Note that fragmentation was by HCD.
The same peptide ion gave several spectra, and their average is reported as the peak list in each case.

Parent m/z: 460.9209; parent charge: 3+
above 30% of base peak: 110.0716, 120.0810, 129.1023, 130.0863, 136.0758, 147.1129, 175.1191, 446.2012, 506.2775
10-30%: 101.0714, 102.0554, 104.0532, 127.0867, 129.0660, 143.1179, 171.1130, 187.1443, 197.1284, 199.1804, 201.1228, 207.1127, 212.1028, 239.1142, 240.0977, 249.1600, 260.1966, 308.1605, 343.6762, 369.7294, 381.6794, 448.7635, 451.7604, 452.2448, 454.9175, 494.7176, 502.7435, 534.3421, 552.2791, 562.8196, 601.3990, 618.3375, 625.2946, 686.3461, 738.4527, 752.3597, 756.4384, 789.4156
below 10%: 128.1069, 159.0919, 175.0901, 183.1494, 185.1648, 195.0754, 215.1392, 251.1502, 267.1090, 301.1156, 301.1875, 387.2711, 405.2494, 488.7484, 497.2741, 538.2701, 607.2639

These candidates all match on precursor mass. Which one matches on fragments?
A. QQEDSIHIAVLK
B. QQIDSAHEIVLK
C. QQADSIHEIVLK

Pick B, QQIDSAHEIVLK. Matches (b and y ions) = 3 for A, 8 for B and 6 for C.

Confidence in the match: 99%
Fragment assignments: 147.11 -> y1; 260.20 -> y2; 738.45 -> y6; 369.73 -> y6++; 405.25 -> y7++; 448.76 -> y8++; 506.28 -> y9++; 562.82 -> y10++; 129.10 -> y1-H2O; 130.09 -> y1-NH3; 497.27 -> y9-H2O++; 618.34 -> y11-NH3++; 239.11 -> b2-H2O; 240.10 -> b2-NH3; 625.29 -> b6-H2O; 381.68 -> b7-H2O++; 446.20 -> b8-H2O++; 502.74 -> b9-H2O++; 552.28 -> b10-H2O++; 101.07 -> a1; 454.92 -> precursor-H2O+++; 267.11 -> internal-HE; 102.06 -> immonium E; 110.07 -> immonium H